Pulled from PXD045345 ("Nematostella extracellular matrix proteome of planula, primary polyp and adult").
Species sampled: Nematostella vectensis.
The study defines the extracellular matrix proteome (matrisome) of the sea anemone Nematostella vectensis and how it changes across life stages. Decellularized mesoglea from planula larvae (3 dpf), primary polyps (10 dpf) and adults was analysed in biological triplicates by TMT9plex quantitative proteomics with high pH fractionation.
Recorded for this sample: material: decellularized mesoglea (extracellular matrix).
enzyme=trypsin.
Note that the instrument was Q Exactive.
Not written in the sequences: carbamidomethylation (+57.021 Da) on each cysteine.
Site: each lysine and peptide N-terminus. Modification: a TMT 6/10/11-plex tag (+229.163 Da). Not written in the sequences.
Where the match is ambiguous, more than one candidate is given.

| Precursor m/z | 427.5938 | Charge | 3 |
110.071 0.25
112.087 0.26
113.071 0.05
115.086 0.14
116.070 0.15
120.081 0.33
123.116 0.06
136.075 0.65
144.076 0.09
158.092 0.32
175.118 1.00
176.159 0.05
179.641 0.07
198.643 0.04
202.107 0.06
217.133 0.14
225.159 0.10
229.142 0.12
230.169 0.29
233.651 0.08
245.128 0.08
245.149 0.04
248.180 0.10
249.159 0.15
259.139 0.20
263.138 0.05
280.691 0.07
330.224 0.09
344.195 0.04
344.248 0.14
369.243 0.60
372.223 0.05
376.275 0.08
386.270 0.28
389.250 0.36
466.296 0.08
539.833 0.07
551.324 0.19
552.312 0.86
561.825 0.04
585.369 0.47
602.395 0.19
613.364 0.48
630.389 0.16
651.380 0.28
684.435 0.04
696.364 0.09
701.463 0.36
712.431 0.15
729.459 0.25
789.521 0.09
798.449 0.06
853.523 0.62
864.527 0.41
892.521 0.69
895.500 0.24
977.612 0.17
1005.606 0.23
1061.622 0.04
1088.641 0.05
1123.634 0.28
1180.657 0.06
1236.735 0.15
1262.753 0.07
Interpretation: RPFVYITR [99%]
PTMs: only the fixed ones
Molecular formula: C58[13C]4H98N15[15N]O13
Precursor mass error: -0.6 ppm
Share of listed intensity explained: 65%
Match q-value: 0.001
Measured neutral mass: 1279.760 Da
Order not fixed by the main ion series: none
Peak labels: y1 175.118, y4 552.312, b5 892.521, Y immonium 136.075, b3-NH3 613.364, a5 864.527, a4 701.463, y3 389.250, F immonium 120.081, y1-NH3 158.092, intact tag 230.169, y5 651.380, b1 386.270, R-NH3 immonium 112.087, b4 729.459, y7 895.500, b6 1005.606, y2-NH3 259.139, a3 602.395, a6 977.612, b3 630.389, b4-NH3 712.431, internal PF-CO 217.133, internal PF 245.128, b2-NH3 466.296, b2-NH3^2 233.651, y6 798.449, b7-H2O 1088.641, y3-NH3 372.223, internal VY 263.138, internal PFV 344.195